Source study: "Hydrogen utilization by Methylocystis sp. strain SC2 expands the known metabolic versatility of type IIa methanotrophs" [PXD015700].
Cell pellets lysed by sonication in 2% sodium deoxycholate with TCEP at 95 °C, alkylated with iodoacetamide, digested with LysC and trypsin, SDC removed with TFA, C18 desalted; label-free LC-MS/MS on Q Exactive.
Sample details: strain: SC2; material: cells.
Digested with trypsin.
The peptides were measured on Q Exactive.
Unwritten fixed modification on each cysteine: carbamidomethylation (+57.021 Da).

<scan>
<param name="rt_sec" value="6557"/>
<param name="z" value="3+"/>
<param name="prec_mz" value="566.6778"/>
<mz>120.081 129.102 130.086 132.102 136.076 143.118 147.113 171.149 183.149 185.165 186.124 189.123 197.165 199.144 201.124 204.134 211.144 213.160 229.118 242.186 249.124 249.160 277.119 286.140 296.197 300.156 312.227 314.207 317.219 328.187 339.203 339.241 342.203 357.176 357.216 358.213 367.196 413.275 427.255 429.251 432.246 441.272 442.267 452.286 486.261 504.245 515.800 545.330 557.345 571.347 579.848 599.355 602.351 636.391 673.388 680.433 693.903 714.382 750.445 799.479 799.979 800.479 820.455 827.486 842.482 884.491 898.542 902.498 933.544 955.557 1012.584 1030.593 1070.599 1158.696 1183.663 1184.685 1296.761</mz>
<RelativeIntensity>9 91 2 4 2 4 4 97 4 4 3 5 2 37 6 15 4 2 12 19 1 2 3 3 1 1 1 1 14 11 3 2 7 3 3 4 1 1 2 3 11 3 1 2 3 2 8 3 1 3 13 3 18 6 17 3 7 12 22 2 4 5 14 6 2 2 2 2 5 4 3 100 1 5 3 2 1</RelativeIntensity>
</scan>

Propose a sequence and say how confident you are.
  VVLDLKPLFAGIDLGK (99%)

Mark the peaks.
147.113 -> y1, 204.134 -> y2, 317.219 -> y3, 432.246 -> y4, 545.330 -> y5, 602.351 -> y6, 673.388 -> y7, 820.455 -> y8, 933.544 -> y9, 1030.593 -> y10, 515.800 -> y10^2+, 1158.696 -> y11, 579.848 -> y11^2+, 636.391 -> y12^2+, 693.903 -> y13^2+, 750.445 -> y14^2+, 799.979 -> y15^2+, 199.144 -> b2, 312.227 -> b3, 427.255 -> b4, 129.102 -> y1-H2O, 130.086 -> y1-NH3, 186.124 -> y2-H2O, 1012.584 -> y10-H2O, 171.149 -> a2, 183.149 -> internal PL-CO, 185.165 -> internal VL-CO, 201.124 -> internal LD-CO, 211.144 -> internal PL, 213.160 -> internal VL, 229.118 -> internal LD, 242.186 -> internal LK, 286.140 -> internal GID, 328.187 -> internal VLD, 339.241 -> internal LKP, 342.203 -> internal LDL, 357.176 -> internal AGID, 357.216 -> internal DLK, 358.213 -> internal PLF, 429.251 -> internal PLFA, 441.272 -> internal VLDL, 599.355 -> internal PLFAGI, 120.081 -> immonium F, 800.479 -> y15^2+ iso1